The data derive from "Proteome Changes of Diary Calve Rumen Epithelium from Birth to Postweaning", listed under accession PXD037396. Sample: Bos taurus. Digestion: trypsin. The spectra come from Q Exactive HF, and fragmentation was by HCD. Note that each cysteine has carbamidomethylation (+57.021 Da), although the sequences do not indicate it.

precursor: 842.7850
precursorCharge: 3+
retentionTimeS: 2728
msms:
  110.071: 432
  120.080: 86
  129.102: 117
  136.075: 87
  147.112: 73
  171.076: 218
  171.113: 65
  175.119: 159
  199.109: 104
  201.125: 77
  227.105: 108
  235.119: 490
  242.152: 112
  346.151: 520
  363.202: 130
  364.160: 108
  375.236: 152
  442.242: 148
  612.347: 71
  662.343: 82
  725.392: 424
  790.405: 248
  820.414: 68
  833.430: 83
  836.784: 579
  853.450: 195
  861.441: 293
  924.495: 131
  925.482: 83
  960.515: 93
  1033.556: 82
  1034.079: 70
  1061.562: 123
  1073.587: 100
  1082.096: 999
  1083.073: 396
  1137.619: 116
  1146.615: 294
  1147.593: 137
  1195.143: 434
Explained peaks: y21 2+ at 1082.096, precursor-H2O 3+ at 836.784, b3-H2O at 346.151, b2 at 235.119, y23 2+ at 1195.143, immonium H at 110.071, y22 2+ at 1146.615, y9 at 861.441, y8 at 790.405, y1 at 175.119, y3 at 375.236, b18-NH3 2+ at 924.495, y11 at 1061.562, y22-H2O 2+ at 1137.619, internal-PE at 227.105, b3 at 364.160, internal-PE-CO at 199.109, y21-NH3 2+ at 1073.587, y10 at 960.515, y6 at 662.343, y20 2+ at 1033.556, internal-TV at 201.125, internal-LG at 171.113
Peptide call: HPEPPERPLLGELTVAGATADSLR
Certainty: 90%
Modified residues: none; Molecular formula: C110H180N32O36; Share of listed intensity explained: 70%; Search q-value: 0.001; Neutral mass: 2525.333 Da